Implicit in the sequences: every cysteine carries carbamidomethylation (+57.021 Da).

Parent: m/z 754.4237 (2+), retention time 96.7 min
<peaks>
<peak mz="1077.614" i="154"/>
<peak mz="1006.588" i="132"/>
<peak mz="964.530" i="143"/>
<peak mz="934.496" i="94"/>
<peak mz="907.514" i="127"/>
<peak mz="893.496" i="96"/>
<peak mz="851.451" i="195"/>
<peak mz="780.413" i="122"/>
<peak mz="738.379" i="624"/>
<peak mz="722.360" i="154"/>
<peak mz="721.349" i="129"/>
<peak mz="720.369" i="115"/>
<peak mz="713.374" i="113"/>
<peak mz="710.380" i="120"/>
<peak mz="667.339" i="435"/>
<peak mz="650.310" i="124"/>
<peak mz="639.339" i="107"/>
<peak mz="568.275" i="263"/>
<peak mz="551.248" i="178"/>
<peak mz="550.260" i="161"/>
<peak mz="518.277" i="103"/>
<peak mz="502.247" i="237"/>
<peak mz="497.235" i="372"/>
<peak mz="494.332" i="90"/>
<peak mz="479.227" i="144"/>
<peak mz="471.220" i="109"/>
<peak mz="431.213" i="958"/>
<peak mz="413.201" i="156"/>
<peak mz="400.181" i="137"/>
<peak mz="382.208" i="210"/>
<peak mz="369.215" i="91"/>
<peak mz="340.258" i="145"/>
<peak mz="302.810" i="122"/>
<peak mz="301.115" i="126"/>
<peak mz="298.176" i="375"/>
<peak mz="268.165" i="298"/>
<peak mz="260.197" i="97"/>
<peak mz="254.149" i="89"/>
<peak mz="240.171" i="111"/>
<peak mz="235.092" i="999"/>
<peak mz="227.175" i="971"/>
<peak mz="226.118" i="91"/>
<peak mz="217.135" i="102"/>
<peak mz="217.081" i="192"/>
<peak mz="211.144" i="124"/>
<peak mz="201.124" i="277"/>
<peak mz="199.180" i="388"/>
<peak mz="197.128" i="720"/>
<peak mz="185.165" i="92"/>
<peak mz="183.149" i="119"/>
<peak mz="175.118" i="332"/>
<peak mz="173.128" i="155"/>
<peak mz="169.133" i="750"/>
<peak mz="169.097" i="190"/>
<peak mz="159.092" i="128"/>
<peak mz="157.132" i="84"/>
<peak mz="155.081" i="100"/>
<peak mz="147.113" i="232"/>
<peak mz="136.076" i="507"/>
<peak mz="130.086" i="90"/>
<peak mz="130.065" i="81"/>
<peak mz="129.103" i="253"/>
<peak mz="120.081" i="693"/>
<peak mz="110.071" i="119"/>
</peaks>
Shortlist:
#1 ILIPGINDAVAPVTD (almost certain, 99%)
PTMs: none
Chemical formula: C68H114N16O22
Precursor error: +2.3 ppm
Share of listed intensity explained: 40%
Bond coverage: 7 of 14
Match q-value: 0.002
Observed mass: 1506.833 Da
Residues the ladder does not order: P4-G5, I6-A9, P12-V13, T14-D15
Fragment ions: 235.092 [y2] | 431.213 [y4] | 502.247 [y5] | 227.175 [b2] | 340.258 [b3] | 494.332 [b5] | 907.514 [b9] | 1006.588 [b10] | 1077.614 [b11] | 217.081 [y2-18] | 413.201 [y4-18] | 199.180 [a2] | 268.165 [IPG internal] | 298.176 [PVT internal] | 301.115 [NDA internal] | 369.215 [APVT internal] | 382.208 [PGIN internal] | 400.181 [GIND internal] | 497.235 [PGIND internal]

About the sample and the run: The material is from Mus musculus. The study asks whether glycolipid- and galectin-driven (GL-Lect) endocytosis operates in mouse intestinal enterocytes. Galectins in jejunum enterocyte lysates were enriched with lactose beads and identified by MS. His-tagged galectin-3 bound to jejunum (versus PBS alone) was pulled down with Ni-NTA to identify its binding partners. Sample conditions: strain: C57BL/6; material: jejunum enterocytes. Protease for the digest: trypsin. The method of fragmentation was HCD.